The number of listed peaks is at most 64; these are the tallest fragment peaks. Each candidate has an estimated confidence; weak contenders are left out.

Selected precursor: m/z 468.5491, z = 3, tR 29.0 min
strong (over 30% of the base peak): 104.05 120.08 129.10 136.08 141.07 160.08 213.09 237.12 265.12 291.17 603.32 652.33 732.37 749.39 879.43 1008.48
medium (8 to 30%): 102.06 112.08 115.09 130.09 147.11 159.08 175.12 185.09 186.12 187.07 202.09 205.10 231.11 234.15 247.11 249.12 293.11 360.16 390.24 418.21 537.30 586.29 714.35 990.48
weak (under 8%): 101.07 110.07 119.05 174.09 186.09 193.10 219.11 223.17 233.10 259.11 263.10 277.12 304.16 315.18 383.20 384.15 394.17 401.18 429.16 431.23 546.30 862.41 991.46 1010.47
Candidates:
1) MTYEFEGKNER	99%
Mass error: +4.8 ppm; Bond coverage: 9 of 10; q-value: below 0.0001; Residues whose order the peaks leave open: M1-T2
Ion assignments: 175.12: y1, 304.16: y2, 418.21: y3, 546.30: y4, 603.32: y5, 732.37: y6, 879.43: y7, 1008.48: y8, 233.10: b2, 401.18: y3-NH3, 714.35: y6-H2O, 862.41: y7-NH3, 991.46: y8-NH3, 205.10: a2, 186.12: internal GK, 237.12: internal TY-CO, 247.11: internal TY-H2O, 249.12: internal EF-CO, 259.11: internal EF-H2O, 265.12: internal TY, 277.12: internal EF, 293.11: internal YE, 394.17: internal TYE, 102.06: imm(E), 104.05: imm(M), 120.08: imm(F), 136.08: imm(Y)
Further peaks fit a co-eluting peptide: ADPDFVGSK (2+), giving 147.11: y1, 187.07: b2, 234.15: y2, 291.17: y3, 390.24: y4, 537.30: y5, 652.33: y6, 749.39: y7

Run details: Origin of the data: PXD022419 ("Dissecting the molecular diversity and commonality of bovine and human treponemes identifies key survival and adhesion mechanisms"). Experimental condition: material: cell pellet. The proteins underwent trypsin digestion. Spectrometer: Q Exactive.